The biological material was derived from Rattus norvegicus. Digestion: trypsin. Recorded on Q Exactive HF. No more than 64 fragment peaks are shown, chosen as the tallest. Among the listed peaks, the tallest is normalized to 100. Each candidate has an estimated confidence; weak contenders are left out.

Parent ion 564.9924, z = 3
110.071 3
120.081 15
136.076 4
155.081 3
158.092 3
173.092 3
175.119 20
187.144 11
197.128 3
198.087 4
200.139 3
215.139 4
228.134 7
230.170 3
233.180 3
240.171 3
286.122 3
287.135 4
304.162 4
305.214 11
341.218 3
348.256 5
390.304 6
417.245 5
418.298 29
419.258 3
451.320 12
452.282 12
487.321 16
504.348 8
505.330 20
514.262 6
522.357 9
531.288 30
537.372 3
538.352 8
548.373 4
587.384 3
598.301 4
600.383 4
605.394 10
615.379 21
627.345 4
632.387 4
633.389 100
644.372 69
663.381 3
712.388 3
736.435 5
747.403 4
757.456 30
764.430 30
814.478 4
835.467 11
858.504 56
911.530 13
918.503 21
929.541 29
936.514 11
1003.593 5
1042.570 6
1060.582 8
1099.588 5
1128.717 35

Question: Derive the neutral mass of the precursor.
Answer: The m/z less the proton mass (1.00728), all multiplied by 3, is 1691.955 Da.

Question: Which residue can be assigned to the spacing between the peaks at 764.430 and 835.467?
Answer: The gap is 71.037, which matches alanine (A), residue mass 71.037.

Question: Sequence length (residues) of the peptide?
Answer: The peptide is 12 residues long.

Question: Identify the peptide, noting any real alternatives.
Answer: (tmtpro)-LSQMATILNLER
Estimated confidence: 0.99

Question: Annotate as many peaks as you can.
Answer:
155.081 → int. AT-H2O
158.092 → y1-NH3
173.092 → int. AT
175.119 → y1
187.144 → int. TI-CO
197.128 → int. TI-H2O
200.139 → int. LN-CO
215.139 → int. TI
228.134 → int. LN
287.135 → y2-NH3
304.162 → y2
305.214 → cleaved tag
341.218 → int. ILN
390.304 → a1
417.245 → y3
418.298 → b1
487.321 → b2-H2O
505.330 → b2
514.262 → y4-NH3
531.288 → y4
605.394 → a3
615.379 → b3-H2O
627.345 → y5-NH3
633.389 → b3
644.372 → y5
736.435 → a4
747.403 → b4-NH3
757.456 → y6
764.430 → b4
835.467 → b5
858.504 → y7
911.530 → y8-H2O
918.503 → b6-H2O
929.541 → y8
936.514 → b6
1042.570 → y9-H2O
1060.582 → y9

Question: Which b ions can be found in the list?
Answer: b1, b2, b3, b4, b5 and b6.

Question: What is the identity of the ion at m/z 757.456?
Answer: Ion: y6. m/z: 757.456. Corresponds to the last 6 residues (ILNLER), charge 1+.

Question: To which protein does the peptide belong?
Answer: Conserved oligomeric Golgi complex subunit 4 (Cog4, A6IZ72), residues 730 to 741.